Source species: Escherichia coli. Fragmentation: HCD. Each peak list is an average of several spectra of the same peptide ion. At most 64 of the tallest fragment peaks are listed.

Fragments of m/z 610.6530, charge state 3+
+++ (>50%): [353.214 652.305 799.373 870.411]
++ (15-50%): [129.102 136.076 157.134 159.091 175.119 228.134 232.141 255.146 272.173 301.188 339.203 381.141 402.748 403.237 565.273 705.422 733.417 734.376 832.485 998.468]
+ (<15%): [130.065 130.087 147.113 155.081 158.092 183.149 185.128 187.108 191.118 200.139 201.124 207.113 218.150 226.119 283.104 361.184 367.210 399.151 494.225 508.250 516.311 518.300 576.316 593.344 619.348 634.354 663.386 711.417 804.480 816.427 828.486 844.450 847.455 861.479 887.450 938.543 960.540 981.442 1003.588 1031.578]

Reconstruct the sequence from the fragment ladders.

A neutral mass of 1828.937 Da follows from the precursor at m/z 610.6530 with charge 3+.

Start at 19.018 (water plus a proton) and follow the y series from the C-terminus:
y1 175.119: +156.101 = R
y2 232.141: +57.022 = G
y3 361.184: +129.043 = E
y4 508.250: +147.066 = F
y5 565.273: +57.023 = G
y6 652.305: +87.032 = S
y7 799.373: +147.068 = F
y8 870.411: +71.038 = A
y9 998.468: +128.057 = Q
Gap between the last y ion and the whole peptide (MH+): 831.48 = a gap, not read here

Here is the b series, read from the N-terminus and starting from a proton (1.007):
b? 634.354: +633.347 = a gap, not read here
b? 733.417: +99.063 = V
b? 832.485: +99.068 = V
b? 960.540: +128.055 = Q
b? 1031.578: +71.038 = A

Together the steps give [633.347]VVQAFSGFEGR, with each open stretch written as its mass.

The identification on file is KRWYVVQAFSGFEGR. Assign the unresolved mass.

KRWY weighs 633.339, for the gap of 633.347.
Calculated mass 1828.937 Da; observed 1828.937 Da.

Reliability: high
Fragment annotation: 652.305 = y6; 799.373 = y7; 870.411 = y8; 565.273 = y5; 733.417 = b5; 136.076 = Y immonium; 175.119 = y1; 232.141 = y2; 159.091 = W immonium; 998.468 = y9; 228.134 = VQ internal; 832.485 = b6; 705.422 = a5; 804.480 = a6; 981.442 = y9-NH3; 200.139 = VQ-CO internal; 367.210 = b5++; 960.540 = b7; 1031.578 = b8; 1003.588 = a8; 508.250 = y4; 158.092 = y1-NH3; 634.354 = b4; 361.184 = y3